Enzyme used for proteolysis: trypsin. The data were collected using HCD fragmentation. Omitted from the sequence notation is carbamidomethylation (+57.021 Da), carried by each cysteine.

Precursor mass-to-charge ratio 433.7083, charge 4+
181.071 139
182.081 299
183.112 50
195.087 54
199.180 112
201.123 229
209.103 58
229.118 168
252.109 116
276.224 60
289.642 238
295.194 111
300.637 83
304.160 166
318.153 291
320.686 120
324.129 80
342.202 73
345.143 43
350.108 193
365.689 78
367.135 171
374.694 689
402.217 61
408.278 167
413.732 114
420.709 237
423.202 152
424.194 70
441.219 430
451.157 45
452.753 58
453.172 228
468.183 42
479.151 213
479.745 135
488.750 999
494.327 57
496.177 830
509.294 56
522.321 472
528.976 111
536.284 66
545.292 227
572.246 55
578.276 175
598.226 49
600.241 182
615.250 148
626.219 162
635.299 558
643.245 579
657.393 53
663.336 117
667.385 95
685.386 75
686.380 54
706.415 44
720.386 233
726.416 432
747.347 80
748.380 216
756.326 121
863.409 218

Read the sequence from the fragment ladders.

A precursor at m/z 433.7083 with charge 4+ means a neutral mass of 1730.804 Da.

Series: y; read from: C-terminus; start: water plus a proton (19.018):
y2 304.160: +285.142 = a gap that fits E + R, or V + W (order open)
y3 441.219: +137.059 = H
y4 578.276: +137.057 = H
y5 635.299: +57.023 = G
y6 748.380: +113.081 = L/I
y7 863.409: +115.029 = D
Final y -> MH+: 868.40 = residues not identified by this step

b ladder, read from the N-terminal end, beginning with a proton (1.007):
b1 181.071: +180.064 = H with the terminal +43.01
b2 252.109: +71.038 = A
b3 367.135: +115.026 = D
b4 496.177: +129.042 = E
b5 643.245: +147.068 = F
b6 756.326: +113.081 = L/I

Across the two ladders, b 756.326 to the complement of y 863.409: 113.08 = L/I

What the steps support is [+43.0058]-HADEFLLDLGHH[285.142 Da]; they leave the rest open. Read L as L or I.

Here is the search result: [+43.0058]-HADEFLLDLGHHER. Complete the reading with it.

ER weighs 285.144, for the gap of 285.142.
Its calculated mass is 1730.812 Da, and the precursor gives 1730.804.

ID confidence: very high
Peak identities:
y2: 304.160
y3: 441.219
y4: 578.276
y4++: 289.642
y5: 635.299
y5++: 318.153
y6: 748.380
y6++: 374.694
y7: 863.409
y8++: 488.750
y9++: 545.292
b1: 181.071
b2: 252.109
b3: 367.135
b4: 496.177
b5: 643.245
b6: 756.326
y3-NH3: 424.194
y6-H2O++: 365.689
y8-H2O++: 479.745
y9-H2O++: 536.284
a4: 468.183
a5: 615.250
int GH: 195.087
int LD-CO: 201.123
int LD: 229.118
int LLD: 342.202